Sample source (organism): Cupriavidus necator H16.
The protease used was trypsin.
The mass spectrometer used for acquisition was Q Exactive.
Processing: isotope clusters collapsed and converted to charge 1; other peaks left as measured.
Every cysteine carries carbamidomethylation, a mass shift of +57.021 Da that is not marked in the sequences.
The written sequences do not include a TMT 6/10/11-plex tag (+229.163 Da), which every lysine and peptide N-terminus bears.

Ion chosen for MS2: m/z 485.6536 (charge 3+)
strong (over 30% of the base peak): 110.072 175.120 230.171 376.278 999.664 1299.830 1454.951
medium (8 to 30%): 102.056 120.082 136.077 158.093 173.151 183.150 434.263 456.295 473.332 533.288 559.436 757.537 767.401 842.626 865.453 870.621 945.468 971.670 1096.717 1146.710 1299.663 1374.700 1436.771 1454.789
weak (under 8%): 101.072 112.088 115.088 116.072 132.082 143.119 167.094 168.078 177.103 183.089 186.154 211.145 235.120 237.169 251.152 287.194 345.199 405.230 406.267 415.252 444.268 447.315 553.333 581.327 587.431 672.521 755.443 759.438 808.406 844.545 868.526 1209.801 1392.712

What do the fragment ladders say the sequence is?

Precursor m/z 485.6536 at 3+ works out to 1453.939 Da neutral mass.

y ladder as read from the C-terminus, with water plus a proton (19.018) as the base:
y1 175.120: +156.102 = R
y 456.295: +281.175 = an open gap
y 755.443: +299.148 = perhaps L/I + W (order unknown)
y 868.526: +113.083 = L/I
MH+ exceeds the last y ion by 586.42, corresponding to K(+229.16) with the terminal +229.16

b series, read from the N-terminus, starting from a proton (1.007):
b1 587.431: +586.424 = K(+229.16) with the terminal +229.16
b3 757.537: +170.106 = perhaps A + V, or G + L/I (order unknown)
b4 870.621: +113.084 = L/I
b5 999.664: +129.043 = tentatively E
b6 1096.717: +97.053 = P
b7 1209.801: +113.084 = L/I
Last b ion to MH+ minus water: 227.13 = perhaps A + R, or L/I + N, or Q + V (order unknown)

From b 757.537, y 755.443 and the neutral mass: 57.03 = G
From b 1209.801, y 175.120 and the neutral mass: 71.03 = A

The steps fix KLGL[129.043]PLAR, where a mass stands for residues that they leave open. Leu and Ile weigh the same, so both are written L.

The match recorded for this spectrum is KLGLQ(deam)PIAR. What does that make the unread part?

129.043 = Q(deam) (calculated 129.043)
Its calculated mass is 1453.939 Da, and the precursor gives 1453.939.

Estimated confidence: confident, 99%
Ion assignments:
y1: 175.120
y4: 456.295
y7: 755.443
y8: 868.526
b1: 587.431
b3: 757.537
b4: 870.621
b5: 999.664
b6: 1096.717
b7: 1209.801
y1-NH3: 158.093
a1: 559.436
a2: 672.521
a4: 842.626
a5: 971.670
p: 1454.951
R-NH3 immonium: 112.088
intact tag: 230.171